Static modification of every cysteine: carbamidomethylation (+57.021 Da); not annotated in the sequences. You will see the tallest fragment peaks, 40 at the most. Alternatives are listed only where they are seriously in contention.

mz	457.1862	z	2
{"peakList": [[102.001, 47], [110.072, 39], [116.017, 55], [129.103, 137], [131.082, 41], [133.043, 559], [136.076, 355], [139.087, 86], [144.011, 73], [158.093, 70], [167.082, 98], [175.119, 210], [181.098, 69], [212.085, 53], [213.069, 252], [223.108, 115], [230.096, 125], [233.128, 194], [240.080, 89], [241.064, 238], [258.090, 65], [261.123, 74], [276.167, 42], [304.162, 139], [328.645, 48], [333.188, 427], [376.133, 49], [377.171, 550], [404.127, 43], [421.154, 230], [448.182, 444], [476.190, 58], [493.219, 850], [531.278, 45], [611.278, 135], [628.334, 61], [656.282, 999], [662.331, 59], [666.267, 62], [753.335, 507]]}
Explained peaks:
y1 +R	175.12
y2 +T	276.17
y3 +G	333.19
y4 +C	493.22
y5 +Y	656.28
y5 2+	328.65
y6 +P	753.34
y6 2+	377.17
b2 +CP	258.09
b3 +Y	421.15
y1-NH3	158.09
y4-NH3	476.19
b2-H2O	240.08
a1	133.04
a2	230.10
precursor-H2O 2+	448.18
PY-CO internal	233.13
PY internal	261.12
Y immonium	136.08
Candidate: CPYCGTR (confidence 99%)
Precursor mass error: -0.4 ppm
Explained intensity: 76%
Measured neutral mass: 912.358 Da
Order not fixed by the main ion series: none

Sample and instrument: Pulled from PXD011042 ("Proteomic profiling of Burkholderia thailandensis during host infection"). The study's record names Homo sapiens and Burkholderia thailandensis. Sample conditions: extract: total lysate (input); fraction: gel band 10. Proteolysis was carried out with trypsin. Instrument: Q Exactive.